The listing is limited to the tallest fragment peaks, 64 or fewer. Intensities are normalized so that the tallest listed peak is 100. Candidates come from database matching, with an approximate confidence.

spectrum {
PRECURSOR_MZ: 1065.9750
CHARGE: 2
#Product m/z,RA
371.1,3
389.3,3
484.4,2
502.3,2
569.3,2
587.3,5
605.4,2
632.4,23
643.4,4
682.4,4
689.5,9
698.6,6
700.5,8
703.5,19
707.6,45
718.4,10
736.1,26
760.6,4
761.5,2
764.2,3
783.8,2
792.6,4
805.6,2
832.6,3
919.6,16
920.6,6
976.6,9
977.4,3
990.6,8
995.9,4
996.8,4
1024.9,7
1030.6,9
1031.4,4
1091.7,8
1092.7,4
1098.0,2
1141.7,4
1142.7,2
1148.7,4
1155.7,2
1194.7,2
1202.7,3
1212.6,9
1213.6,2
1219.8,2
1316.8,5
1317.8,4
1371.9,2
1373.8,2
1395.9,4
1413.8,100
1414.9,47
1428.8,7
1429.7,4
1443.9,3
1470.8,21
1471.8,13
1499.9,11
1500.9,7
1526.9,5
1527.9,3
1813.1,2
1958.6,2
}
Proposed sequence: [+57.0215]-SEDSELPPQTASEAPSEGSR
Estimated confidence: 0.30
Alternatives: SE[+57.0215]DSELPPQTASEAPSEGSR 0.20; SED[+57.0215]SELPPQTASEAPSEGSR 0.15
Neutral mass: 2129.935 Da
Peak annotations, assuming the first: 389.3 b3; 587.3 b5-H2O; 605.4 b5; 632.4 y6; 698.6 y14-H2O 2+; 700.5 b6-H2O; 703.5 y7; 707.6 y14 2+; 718.4 b6; 764.2 y15 2+; 832.6 y8; 919.6 y9; 920.6 y9 13C; 990.6 y10; 1091.7 y11; 1092.7 y11 13C; 1141.7 b10; 1142.7 b10 13C; 1194.7 b11-H2O; 1202.7 y12-NH3; 1212.6 b11; 1213.6 b11 13C; 1316.8 y13; 1317.8 y13 13C; 1395.9 y14-H2O; 1413.8 y14; 1414.9 y14 13C; 1428.8 b13; 1429.7 b13 13C; 1499.9 b14; 1500.9 b14 13C; 1526.9 y15; 1527.9 y15 13C

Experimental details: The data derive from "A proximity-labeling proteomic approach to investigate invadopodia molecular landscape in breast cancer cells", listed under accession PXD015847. The sample derives from Homo sapiens. Sample details: strain: MDA-MB-231; material: cells; extract: avidin pulldown of biotinylated proteins. The digest was prepared with trypsin. The measurements were made on LTQ Orbitrap Velos. Fragment masses are of low resolution, good to about 0.5 m/z.